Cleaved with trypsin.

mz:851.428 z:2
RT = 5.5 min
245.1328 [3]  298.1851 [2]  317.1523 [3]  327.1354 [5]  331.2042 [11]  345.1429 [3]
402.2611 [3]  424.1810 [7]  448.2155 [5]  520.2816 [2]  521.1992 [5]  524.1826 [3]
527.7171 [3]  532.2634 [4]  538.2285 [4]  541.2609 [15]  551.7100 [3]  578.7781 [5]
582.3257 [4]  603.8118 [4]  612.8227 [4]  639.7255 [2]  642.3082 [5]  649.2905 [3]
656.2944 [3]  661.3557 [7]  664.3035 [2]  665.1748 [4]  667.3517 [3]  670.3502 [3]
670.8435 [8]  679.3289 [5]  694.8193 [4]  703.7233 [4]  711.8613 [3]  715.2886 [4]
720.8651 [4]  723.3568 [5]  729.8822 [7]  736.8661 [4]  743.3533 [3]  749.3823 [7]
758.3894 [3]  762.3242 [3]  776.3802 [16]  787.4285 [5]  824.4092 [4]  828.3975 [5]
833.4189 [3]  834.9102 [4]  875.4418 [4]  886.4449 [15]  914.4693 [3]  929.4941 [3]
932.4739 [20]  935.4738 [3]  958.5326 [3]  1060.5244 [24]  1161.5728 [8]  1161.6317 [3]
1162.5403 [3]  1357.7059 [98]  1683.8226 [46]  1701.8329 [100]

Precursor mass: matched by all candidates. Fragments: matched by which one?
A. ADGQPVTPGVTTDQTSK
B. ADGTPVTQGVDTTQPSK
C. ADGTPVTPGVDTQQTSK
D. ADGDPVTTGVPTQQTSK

Candidate B. Match counts for b and y ions: 3 for A, 13 for B, 8 for C and 3 for D.

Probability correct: 0.99
Peak labels: 331.2042 is y3, 661.3557 is y6, 776.3802 is y7, 875.4418 is y8, 932.4739 is y9, 1060.5244 is y10, 1161.5728 is y11, 1357.7059 is y13, 729.8822 is y14++, 758.3894 is y15++, 345.1429 is b4, 541.2609 is b6, 642.3082 is b7, 914.4693 is y9-H2O, 670.3502 is y13-H2O++, 670.8435 is y13-NH3++, 720.8651 is y14-H2O++, 749.3823 is y15-H2O++, 327.1354 is b4-H2O, 424.1810 is b5-H2O, 1701.8329 is precursor, 582.3257 is internal-PVTQGV